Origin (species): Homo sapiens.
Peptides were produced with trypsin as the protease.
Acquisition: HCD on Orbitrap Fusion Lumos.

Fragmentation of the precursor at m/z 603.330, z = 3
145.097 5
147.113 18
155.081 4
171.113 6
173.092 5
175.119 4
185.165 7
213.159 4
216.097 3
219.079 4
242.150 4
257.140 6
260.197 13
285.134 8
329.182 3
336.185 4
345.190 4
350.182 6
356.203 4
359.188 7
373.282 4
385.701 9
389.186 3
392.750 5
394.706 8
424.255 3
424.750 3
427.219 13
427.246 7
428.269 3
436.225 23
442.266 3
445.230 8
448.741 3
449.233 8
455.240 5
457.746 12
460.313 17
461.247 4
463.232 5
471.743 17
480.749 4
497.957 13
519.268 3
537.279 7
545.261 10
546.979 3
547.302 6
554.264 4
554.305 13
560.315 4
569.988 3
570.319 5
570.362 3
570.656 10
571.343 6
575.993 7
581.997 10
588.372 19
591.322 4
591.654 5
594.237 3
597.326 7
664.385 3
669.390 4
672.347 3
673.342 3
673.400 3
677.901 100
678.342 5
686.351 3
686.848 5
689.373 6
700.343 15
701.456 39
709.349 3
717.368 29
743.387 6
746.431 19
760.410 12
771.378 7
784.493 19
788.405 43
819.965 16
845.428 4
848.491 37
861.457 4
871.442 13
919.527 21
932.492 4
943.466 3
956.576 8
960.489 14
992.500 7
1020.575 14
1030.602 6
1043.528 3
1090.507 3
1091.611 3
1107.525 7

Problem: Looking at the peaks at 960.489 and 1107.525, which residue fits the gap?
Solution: gap=147.036; residue=methionine (M) with oxidation; residue mass=147.035

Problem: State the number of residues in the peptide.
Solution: The peptide is 16 residues long.

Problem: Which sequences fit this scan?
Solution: QARPTYATAM[Oxidation]LQSLLK [99%]

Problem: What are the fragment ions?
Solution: 788.405 [b7]; 701.456 [y6]; 848.491 [y7]; 717.368 [b6]; 919.527 [y8]; 784.493 [y7-CH4SO]; 588.372 [y5]; 147.113 [y1]; 471.743 [b9-H2O++]; 460.313 [y4]; 700.343 [b6-NH3]; 1020.575 [y9]; 960.489 [b9]; 554.305 [b5]; 871.442 [b8-H2O]; 260.197 [y2]; 760.410 [a7]; 581.997 [parent-CH4SO+++]; 545.261 [b10-H2O++]; 385.701 [b7-H2O++]; 394.706 [b7++]; 445.230 [b8++]; 956.576 [y9-CH4SO]; 1107.525 [b10]; 359.188 [b6++]; 771.378 [b7-NH3]; 537.279 [b5-NH3]; 597.326 [parent-H2O+++]; 350.182 [b6-H2O++]; 689.373 [a6]; 571.343 [y5-NH3]; 392.750 [y7-CH4SO++]; 145.097 [AT-CO internal]; 173.092 [AT internal]; 480.749 [b9++]; 155.081 [AT-H2O internal]; 554.264 [b10++]; 219.079 [AM[Oxidation] internal]; 932.492 [a9]; 242.150 [LQ internal]; 356.203 [b3]; 373.282 [y3]; 424.750 [y7++]; 570.362 [y5-H2O]; 329.182 [LQS internal]; 709.349 [b13-H2O++]; 1091.611 [y10]; 389.186 [M[Oxidation]LQ internal]; 1090.507 [b10-NH3]; 442.266 [LQSL internal]; 216.097 [QS internal]; 943.466 [b9-NH3]; 1043.528 [b10-CH4SO]

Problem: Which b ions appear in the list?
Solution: b3, b5, b6, b7, b8, b9 and b10.

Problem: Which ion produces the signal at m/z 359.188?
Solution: m/z 359.188 is due to b6++, that is, the first 6 residues (QARPTY), charge 2+.